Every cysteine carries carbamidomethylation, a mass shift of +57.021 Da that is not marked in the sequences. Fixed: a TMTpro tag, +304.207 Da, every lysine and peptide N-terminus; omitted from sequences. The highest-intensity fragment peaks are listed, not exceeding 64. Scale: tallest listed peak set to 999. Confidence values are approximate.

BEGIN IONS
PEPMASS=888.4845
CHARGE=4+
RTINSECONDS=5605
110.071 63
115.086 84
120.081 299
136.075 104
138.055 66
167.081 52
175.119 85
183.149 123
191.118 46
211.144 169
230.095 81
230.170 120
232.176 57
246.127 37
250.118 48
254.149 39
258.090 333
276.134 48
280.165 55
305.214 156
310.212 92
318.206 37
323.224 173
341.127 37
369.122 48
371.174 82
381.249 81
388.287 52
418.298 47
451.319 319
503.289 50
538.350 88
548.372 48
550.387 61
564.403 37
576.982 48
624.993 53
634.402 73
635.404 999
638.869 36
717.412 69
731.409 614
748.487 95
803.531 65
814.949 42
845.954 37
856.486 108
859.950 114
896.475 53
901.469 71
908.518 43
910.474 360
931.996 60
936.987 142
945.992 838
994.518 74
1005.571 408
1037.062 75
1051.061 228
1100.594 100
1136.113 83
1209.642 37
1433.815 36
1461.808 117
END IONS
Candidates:
* SVLRPSQFGGQPCTAPLVAFQPCIPSK, probability 0.99
Chemical formula: C147[13C]14H258N38[15N]4O43S2
Error: +0.1 ppm
Intensity explained: 76%
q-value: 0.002
Protein match: Complement component C6 (C6, P13671)
Position in protein: 105-131
Taxon: Homo sapiens
Order taken from the database: S1-G9, G10-Q11, P12-C13
Fragment assignments: {"y3+": 635.404, "b15++": 945.992, "b11++": 731.409, "y6+": 1005.571, "b14++": 910.474, "internal PC": 258.090, "y1+": 451.319, "imm F": 120.081, "b17++": 1051.061, "internal PL": 211.144, "cleaved tag": 305.214, "b15-H2O++": 936.987, "internal PL-CO": 183.149, "b11+": 1461.808, "b13++": 859.950, "b18++": 1100.594, "y4+": 748.487, "internal PLV": 310.212, "y2+": 538.350, "b19++": 1136.113, "internal PCI": 371.174, "internal PC-CO": 230.095, "internal APLV": 381.249, "b16++": 994.518, "b14-H2O++": 901.469, "y6++": 503.289, "internal QF": 276.134, "y5+": 908.518, "b20++": 1209.642, "y3++": 318.206, "a11+": 1433.815, "b9++": 638.869}

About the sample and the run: This one is from Homo sapiens. Enzyme used for proteolysis: trypsin. Mass spectrometer Orbitrap Exploris 480, fragmentation HCD.